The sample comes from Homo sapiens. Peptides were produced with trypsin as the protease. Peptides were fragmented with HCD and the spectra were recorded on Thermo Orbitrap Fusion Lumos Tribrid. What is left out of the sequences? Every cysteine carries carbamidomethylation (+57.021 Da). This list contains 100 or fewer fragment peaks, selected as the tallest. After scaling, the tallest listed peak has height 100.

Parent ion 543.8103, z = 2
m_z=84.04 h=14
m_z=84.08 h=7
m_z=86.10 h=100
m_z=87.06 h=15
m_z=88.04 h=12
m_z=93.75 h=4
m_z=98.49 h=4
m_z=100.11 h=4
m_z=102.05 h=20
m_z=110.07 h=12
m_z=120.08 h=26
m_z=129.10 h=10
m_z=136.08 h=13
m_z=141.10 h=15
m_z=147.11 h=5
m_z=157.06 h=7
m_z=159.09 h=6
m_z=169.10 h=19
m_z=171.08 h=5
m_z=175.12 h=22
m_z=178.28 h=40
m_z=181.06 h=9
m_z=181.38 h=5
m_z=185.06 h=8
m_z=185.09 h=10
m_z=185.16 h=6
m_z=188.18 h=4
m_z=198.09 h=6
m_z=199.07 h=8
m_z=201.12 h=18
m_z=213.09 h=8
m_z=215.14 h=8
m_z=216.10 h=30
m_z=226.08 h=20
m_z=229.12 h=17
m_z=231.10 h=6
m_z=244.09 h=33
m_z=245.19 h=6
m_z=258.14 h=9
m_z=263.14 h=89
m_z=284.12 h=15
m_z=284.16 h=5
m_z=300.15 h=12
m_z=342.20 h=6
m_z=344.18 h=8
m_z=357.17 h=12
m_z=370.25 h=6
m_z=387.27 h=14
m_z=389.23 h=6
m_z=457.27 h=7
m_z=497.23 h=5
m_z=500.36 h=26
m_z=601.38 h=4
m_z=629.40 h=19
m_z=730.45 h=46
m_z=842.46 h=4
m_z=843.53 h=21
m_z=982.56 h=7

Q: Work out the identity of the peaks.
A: 86.10 imm(L/I); 730.45 y6; 244.09 b2; 216.10 a2; 500.36 y4; 175.12 y1; 843.53 y7; 226.08 b2-H2O; 102.05 imm(E); 629.40 y5; 87.06 a1; 387.27 y3; 84.04 imm(E-H2O); 357.17 b3; 215.14 internal LT; 213.09 internal TE-H2O; 344.18 internal ELT; 231.10 internal TE; 370.25 y3-NH3

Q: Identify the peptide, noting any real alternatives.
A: NELTEILVR (confidence 99%)

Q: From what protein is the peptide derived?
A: Programmed cell death 6-interacting protein (PDCD6IP, Q8WUM4), residues 678 to 686.

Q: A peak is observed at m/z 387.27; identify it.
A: The peak at m/z 387.27 is the ion y3, which here means the last 3 residues (LVR), charge 1+.